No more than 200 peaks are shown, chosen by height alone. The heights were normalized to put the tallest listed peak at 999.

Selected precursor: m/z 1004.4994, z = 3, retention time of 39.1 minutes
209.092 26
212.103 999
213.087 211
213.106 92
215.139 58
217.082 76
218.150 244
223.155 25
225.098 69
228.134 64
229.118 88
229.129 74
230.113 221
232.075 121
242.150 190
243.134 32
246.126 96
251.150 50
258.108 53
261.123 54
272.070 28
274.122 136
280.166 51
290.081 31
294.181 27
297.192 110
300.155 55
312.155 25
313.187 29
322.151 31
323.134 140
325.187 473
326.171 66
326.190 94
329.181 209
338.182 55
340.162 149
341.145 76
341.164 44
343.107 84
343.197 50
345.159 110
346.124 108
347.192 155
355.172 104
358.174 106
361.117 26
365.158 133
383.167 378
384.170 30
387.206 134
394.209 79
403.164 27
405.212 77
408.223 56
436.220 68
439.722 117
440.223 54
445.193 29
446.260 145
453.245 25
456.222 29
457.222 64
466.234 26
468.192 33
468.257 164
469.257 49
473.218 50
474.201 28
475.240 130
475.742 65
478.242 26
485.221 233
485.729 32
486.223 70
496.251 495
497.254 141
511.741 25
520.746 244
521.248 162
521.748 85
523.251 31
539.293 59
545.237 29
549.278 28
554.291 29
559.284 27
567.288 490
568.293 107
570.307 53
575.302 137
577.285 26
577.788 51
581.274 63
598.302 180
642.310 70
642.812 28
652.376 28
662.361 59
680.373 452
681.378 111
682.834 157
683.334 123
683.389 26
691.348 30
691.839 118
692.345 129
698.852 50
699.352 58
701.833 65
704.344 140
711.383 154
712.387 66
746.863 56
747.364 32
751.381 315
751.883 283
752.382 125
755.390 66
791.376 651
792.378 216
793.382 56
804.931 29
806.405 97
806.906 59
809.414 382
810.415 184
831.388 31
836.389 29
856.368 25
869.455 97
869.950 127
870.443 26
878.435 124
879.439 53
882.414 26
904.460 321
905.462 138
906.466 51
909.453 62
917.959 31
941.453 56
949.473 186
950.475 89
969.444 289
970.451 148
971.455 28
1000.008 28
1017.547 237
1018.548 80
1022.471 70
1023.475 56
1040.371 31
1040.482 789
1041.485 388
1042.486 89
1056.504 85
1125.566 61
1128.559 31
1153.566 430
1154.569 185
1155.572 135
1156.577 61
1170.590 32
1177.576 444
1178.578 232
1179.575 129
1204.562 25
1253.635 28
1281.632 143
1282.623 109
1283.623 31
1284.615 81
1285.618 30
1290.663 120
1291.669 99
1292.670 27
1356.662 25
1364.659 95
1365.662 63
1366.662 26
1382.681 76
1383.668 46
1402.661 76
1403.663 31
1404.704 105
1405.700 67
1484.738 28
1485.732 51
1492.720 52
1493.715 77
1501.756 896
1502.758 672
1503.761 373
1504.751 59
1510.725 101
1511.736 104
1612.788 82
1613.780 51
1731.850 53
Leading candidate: SASHIALEC(+57.02)ALQTQPNIC(+57.02)LISEEVEAK
Confidence: 99%
Modified residues: carbamidomethylation on C9 and carbamidomethylation on C18; Monoisotopic mass: 3010.4740 Da; Intensity explained: 83%; Neutral mass: 3010.476 Da; Residues the ladder does not order: S1-H4, A26-K27
Labelled peaks:
218.150 y2
347.192 y3
446.260 y4
575.302 y5
704.344 y6
791.376 y7
904.460 y8
1017.547 y9
1177.576 y10
1290.663 y11
1404.704 y12
1501.756 y13
751.381 y13²⁺
383.167 b4
496.251 b5
567.288 b6
680.373 b7
809.414 b8
405.212 b8²⁺
969.444 b9
1040.482 b10
520.746 b10²⁺
1153.566 b11
577.285 b11²⁺
1281.632 b12
1382.681 b13
691.839 b13²⁺
1510.725 b14
917.959 b17²⁺
329.181 y3-H2O
1484.738 y13-NH3
1612.788 y14-NH3
806.405 y14-H2O²⁺
365.158 b4-H2O
478.242 b5-H2O
549.278 b6-H2O
662.361 b7-H2O
1022.471 b10-H2O
511.741 b10-H2O²⁺
1364.659 b13-H2O
682.834 b13-H2O²⁺
1492.720 b14-H2O
1493.715 b14-NH3
746.863 b14-H2O²⁺
909.453 b17-NH3²⁺
355.172 a4
468.257 a5
539.293 a6
652.376 a7
941.453 a9
1125.566 a11
1253.635 a12
212.103 int PN
215.139 int LE-CO
217.082 int SE
223.155 int HI-CO
225.098 int SH
228.134 int NI
229.118 int EV
230.113 int QT
232.075 int C(+57.02)A
242.150 int LQ
243.134 int LE
246.126 int IC(+57.02)-CO
251.150 int HI
272.070 int EC(+57.02)-H2O
274.122 int IC(+57.02)
290.081 int EC(+57.02)
300.155 int VEA
313.187 int ALQ
325.187 int PNI
338.182 int SHI
340.162 int QPN
343.107 int EC(+57.02)A-H2O
343.197 int LQT
345.159 int C(+57.02)AL
346.124 int SEE
358.174 int QTQ
361.117 int EC(+57.02)A
387.206 int IC(+57.02)L
403.164 int LEC(+57.02)
445.193 int SEEV
453.245 int QPNI
473.218 int C(+57.02)ALQ
474.201 int ALEC(+57.02)
485.221 int PNIC(+57.02)
598.302 int PNIC(+57.02)L
711.383 int PNIC(+57.02)LI
213.106 int PN iso1
326.190 int PNI iso1
341.164 int QPN iso1
384.170 b4 iso1
469.257 a5 iso1
486.223 int PNIC(+57.02) iso1
497.254 b5 iso1
521.248 b10²⁺ iso1
521.748 b10²⁺ iso2
568.293 b6 iso1
681.378 b7 iso1
683.334 b13-H2O²⁺ iso1
692.345 b13²⁺ iso1
712.387 int PNIC(+57.02)LI iso1
747.364 b14-H2O²⁺ iso1
751.883 y13²⁺ iso1
752.382 y13²⁺ iso2
792.378 y7 iso1
793.382 y7 iso2
806.906 y14-H2O²⁺ iso1
810.415 b8 iso1
905.462 y8 iso1
906.466 y8 iso2
970.451 b9 iso1
971.455 b9 iso2
1018.548 y9 iso1
1023.475 b10-H2O iso1
1041.485 b10 iso1
1042.486 b10 iso2
1154.569 b11 iso1
1155.572 b11 iso2
1156.577 b11 iso3
1178.578 y10 iso1
1179.575 y10 iso2
1291.669 y11 iso1
1292.670 y11 iso2
1365.662 b13-H2O iso1
1366.662 b13-H2O iso2
1405.700 y12 iso1
1502.758 y13 iso1
1503.761 y13 iso2
1504.751 y13 iso3
1511.736 b14 iso1
1613.780 y14-NH3 iso1

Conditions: The protease here was trypsin. The instrument in this experiment was Q Exactive; ions were fragmented by HCD.